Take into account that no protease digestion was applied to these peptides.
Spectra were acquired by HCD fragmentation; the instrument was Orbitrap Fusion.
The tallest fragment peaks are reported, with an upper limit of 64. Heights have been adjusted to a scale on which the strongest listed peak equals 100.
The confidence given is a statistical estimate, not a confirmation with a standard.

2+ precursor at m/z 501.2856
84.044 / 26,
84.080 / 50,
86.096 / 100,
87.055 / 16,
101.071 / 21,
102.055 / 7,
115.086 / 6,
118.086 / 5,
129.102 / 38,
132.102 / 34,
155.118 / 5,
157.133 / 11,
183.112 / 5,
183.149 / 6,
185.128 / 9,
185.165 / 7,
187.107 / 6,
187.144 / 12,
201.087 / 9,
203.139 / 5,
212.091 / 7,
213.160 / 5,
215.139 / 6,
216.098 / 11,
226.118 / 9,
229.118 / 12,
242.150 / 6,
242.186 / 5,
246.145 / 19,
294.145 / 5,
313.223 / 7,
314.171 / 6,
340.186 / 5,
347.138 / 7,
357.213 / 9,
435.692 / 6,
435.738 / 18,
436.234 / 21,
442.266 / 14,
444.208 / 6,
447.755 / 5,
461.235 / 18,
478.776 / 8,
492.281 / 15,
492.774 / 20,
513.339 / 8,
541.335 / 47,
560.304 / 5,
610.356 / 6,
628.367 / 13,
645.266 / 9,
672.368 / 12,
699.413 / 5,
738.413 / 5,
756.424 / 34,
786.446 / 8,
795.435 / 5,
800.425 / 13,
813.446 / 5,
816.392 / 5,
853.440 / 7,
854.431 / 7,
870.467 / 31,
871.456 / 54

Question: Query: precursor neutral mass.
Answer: 1000.557 Da, calculated as (m/z − 1.00728) × 2.

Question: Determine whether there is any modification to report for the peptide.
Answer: No.

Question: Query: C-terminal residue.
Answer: L/I = leucine or isoleucine.

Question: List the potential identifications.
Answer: KLAEVSQNI, probability 99%

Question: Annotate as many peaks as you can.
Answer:
84.04	immonium E-H2O
84.08	immonium K-NH3
86.10	immonium L/I
87.06	immonium N
101.07	immonium Q
102.06	immonium E
132.10	y1
157.13	int LA-CO
185.13	int LA
187.11	int VS
201.09	int AE
216.10	int SQ
229.12	y2-NH3
242.19	b2
246.15	y2
313.22	b3
314.17	int LAE
435.74	b8++
442.27	b4
444.21	y4-NH3
461.24	y4
492.28	parent-H2O++
492.77	parent-NH3++
513.34	a5
541.34	b5
560.30	y5
610.36	b6-H2O
628.37	b6
738.41	b7-H2O
756.42	b7
853.44	b8-NH3
870.47	b8

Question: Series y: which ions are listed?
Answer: y1, y2, y4 and y5.